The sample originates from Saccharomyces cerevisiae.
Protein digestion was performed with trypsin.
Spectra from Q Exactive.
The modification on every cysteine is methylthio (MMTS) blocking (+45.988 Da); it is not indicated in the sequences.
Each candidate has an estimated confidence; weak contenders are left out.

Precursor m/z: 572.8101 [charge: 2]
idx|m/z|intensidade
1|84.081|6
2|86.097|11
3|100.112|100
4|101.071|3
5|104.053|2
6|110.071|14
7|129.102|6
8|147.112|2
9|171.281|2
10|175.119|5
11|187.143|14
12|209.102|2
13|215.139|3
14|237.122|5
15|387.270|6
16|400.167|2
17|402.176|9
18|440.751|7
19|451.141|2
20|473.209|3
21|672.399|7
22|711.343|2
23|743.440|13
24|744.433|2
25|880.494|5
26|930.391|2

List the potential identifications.
TYHAVADVIR
Conf.: 99%

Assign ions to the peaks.
- H immonium, 110.071
- y7, 743.440
- L/I immonium, 86.097
- b3, 402.176
- y8++, 440.751
- y6, 672.399
- y3, 387.270
- a2, 237.122
- y8, 880.494
- y1, 175.119
- b4, 473.209